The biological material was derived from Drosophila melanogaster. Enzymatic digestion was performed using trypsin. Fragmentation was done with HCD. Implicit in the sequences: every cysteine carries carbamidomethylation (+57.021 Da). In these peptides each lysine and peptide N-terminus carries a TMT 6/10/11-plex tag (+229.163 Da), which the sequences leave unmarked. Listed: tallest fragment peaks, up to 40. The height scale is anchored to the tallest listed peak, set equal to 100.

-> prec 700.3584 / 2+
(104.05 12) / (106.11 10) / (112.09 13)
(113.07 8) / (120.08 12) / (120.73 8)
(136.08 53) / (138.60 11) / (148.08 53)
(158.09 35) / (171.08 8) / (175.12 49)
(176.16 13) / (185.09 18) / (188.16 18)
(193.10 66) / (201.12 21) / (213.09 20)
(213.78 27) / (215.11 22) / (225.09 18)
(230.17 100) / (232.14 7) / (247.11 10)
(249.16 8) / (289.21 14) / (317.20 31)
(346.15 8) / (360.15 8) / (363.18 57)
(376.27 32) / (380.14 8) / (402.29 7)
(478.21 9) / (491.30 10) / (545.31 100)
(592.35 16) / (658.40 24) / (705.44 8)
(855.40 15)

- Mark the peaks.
  y1 = 175.12; y2 = 232.14; y3 = 363.18; y4 = 478.21; y7 = 855.40; b1 = 317.20; b3 = 545.31; b4 = 658.40; y1-NH3 = 158.09; y2-NH3 = 215.11; y3-NH3 = 346.15; a1 = 289.21; a2 = 402.29; internal-YTD = 380.14; immonium M = 104.05; immonium R-NH3 = 112.09; immonium Y = 136.08; intact tag = 230.17

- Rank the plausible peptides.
  SIDIYTDMGR
Assignment confidence: 0.99

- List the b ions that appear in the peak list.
  b1, b3 and b4.

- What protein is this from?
  Alpha-soluble NSF attachment protein (alphaSnap, Q23983), residues 105 to 114.

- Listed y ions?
  y1, y2, y3, y4 and y7.